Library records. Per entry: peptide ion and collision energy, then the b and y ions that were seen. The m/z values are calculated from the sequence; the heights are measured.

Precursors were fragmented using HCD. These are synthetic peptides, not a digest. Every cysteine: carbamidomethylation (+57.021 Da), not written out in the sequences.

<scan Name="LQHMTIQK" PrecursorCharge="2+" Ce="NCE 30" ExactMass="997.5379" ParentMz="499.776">
<mz>147.113 242.150 275.171 306.152 379.209 388.255 426.723 443.234 489.303 510.249 611.297 620.344 724.381 757.403 852.440 885.461</mz>
<intensity>23 31 9 1 100 8 1 8 21 6 25 32 8 98 5 4</intensity>
<annotation>"y1" "b2" "y2" "b5²⁺" "b3" "y3" "b7²⁺" "y7²⁺" "y4" "b4" "b5" "y5" "b6" "y6" "b7" "y7"</annotation>
</scan>

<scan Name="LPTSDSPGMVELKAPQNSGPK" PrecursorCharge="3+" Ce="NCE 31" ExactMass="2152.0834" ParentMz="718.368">
<mz>147.113 211.144 244.166 301.187 312.192 364.190 388.219 399.224 399.709 463.756 502.262 520.298 584.820 601.283 630.321 634.354 699.874 713.866 727.373 728.385 755.357 762.392 776.911 798.410 820.427 877.941 886.398 921.457 926.505 971.981 985.466 1020.507 1039.589 1114.509 1168.632 1227.593 1267.700 1398.741 1455.762 1552.815</mz>
<intensity>3 20 7 8 5 7 7 1 2 8 9 7 3 6 4 4 6 1 100 36 7 1 51 75 31 13 11 42 33 46 5 13 17 11 18 2 9 1 2 4</intensity>
<annotation>"y1" "b2" "y2" "y3" "b3" "y7²⁺" "y4" "b4" "y8²⁺" "y9²⁺" "y5" "y10²⁺" "y11²⁺" "b6" "y6" "y12²⁺" "y13²⁺" "b14²⁺" "y7" "y14²⁺" "b8" "b15²⁺" "y15²⁺" "y8" "y16²⁺" "y17²⁺" "b9" "y18²⁺" "y9" "y19²⁺" "b10" "y20²⁺" "y10" "b11" "y11" "b12" "y12" "y13" "y14" "y15"</annotation>
</scan>

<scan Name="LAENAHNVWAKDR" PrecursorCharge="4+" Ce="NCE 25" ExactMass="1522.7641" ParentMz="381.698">
<mz>175.119 185.128 209.624 245.143 290.146 338.182 342.514 366.193 387.716 404.207 418.241 444.738 447.222 470.901 489.278 513.267 548.786 553.773 605.807 670.329 675.357 774.426 888.469</mz>
<intensity>9 7 2 3 4 6 4 3 2 15 13 9 21 100 31 32 18 3 55 12 16 3 6</intensity>
<annotation>"y1" "b2" "y3²⁺" "y4²⁺" "y2" "y5²⁺" "y8³⁺" "y9³⁺" "y6²⁺" "y10³⁺" "y3" "y7²⁺" "y11³⁺" "y12³⁺" "y4" "y8²⁺" "y9²⁺" "b10²⁺" "y10²⁺" "y11²⁺" "y5" "y6" "y7"</annotation>
</scan>

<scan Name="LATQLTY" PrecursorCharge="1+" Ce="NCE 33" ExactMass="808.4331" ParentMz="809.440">
<mz>182.081 185.128 286.176 414.235 527.319 628.366</mz>
<intensity>21 100 46 100 48 33</intensity>
<annotation>"y1" "b2" "b3" "b4" "b5" "b6"</annotation>
</scan>

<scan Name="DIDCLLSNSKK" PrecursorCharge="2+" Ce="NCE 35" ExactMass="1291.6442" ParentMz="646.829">
<mz>147.113 229.118 275.208 344.145 362.240 475.260 476.283 504.176 532.774 563.315 589.316 617.260 676.399 730.344 789.483 949.514 1064.541</mz>
<intensity>23 81 12 26 15 13 16 20 31 70 5 10 75 2 43 36 100</intensity>
<annotation>"y1" "b2" "y2" "b3" "y3" "y8²⁺" "y4" "b4" "y9²⁺" "y5" "y10²⁺" "b5" "y6" "b6" "y7" "y8" "y9"</annotation>
</scan>

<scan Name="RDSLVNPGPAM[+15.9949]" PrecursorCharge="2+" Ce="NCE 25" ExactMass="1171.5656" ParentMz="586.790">
<mz>166.053 237.090 334.143 391.165 420.222 468.749 472.251 488.217 504.267 571.320 602.260 685.363 782.416 839.437 1007.527</mz>
<intensity>17 1 32 6 8 4 3 91 2 33 20 100 3 39 17</intensity>
<annotation>"y1" "y2" "y3" "y4" "b8²⁺" "b9²⁺" "b4" "y5" "b10²⁺" "b5" "y6" "b6" "b7" "b8" "b10"</annotation>
</scan>

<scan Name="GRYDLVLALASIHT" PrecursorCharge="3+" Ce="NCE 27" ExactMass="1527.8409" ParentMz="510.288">
<mz>120.066 257.124 303.156 321.184 352.690 356.703 370.208 409.232 413.245 444.751 457.241 492.220 501.293 528.278 536.811 605.304 641.362 704.373 712.399 817.457 825.483 888.494 1001.578</mz>
<intensity>2 40 3 14 11 4 8 29 7 28 36 9 6 87 1 46 59 100 49 35 18 43 2</intensity>
<annotation>"y1" "y2" "b5²⁺" "y6²⁺" "b6²⁺" "y7²⁺" "y3" "b7²⁺" "y8²⁺" "b8²⁺" "y4" "b4" "b9²⁺" "y5" "b10²⁺" "b5" "y6" "b6" "y7" "b7" "y8" "b8" "b9"</annotation>
</scan>